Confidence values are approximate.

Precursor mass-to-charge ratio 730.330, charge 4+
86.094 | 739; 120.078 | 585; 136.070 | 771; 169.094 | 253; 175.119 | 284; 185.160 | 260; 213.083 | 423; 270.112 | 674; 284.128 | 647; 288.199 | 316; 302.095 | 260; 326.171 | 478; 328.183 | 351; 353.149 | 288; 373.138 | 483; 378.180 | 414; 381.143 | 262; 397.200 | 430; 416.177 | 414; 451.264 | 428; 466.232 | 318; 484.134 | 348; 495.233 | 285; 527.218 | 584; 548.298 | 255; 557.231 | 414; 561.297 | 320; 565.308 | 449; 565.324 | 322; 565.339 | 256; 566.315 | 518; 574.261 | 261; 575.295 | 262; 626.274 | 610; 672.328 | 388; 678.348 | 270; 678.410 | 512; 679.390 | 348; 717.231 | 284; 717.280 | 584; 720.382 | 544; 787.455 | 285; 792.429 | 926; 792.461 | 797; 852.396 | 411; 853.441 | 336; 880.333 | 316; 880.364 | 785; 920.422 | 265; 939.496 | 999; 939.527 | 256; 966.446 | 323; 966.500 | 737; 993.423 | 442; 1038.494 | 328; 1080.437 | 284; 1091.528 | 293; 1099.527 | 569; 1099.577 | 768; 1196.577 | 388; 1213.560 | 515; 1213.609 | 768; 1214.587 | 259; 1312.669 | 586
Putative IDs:
  DPALC[Carbamidomethyl]C[Carbamidomethyl]YLSPGDEQVNC[Carbamidomethyl]FNINYLR, 99%
Modified residues: carbamidomethylation on C5, carbamidomethylation on C6 and carbamidomethylation on C17; Elemental formula: C125H188N34O41S3; Backbone bonds with an ion: 17 of 23; Source protein: Extracellular matrix protein 1 (ECM1, Q16610); Taxon: Homo sapiens; Neutral mass: 2917.291 Da
Annotated peaks:
m/z 86.094: imm(L/I)
m/z 120.078: imm(F)
m/z 175.119: y1
m/z 213.083: b2
m/z 284.128: b3
m/z 288.199: y2
m/z 302.095: internal GDE
m/z 397.200: b4
m/z 451.264: y3
m/z 557.231: b5
m/z 565.308: y4
m/z 626.274: internal PGDEQV
m/z 717.280: b6
m/z 792.429: y6
m/z 880.333: b7
m/z 939.496: y7
m/z 993.423: b8
m/z 1080.437: b9
m/z 1099.527: y8
m/z 1213.560: y9
m/z 1312.669: y10

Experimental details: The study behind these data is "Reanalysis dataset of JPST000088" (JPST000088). Taxon: Homo sapiens. Proteins were cut into peptides with trypsin. These spectra were measured on TripleTOF 5600.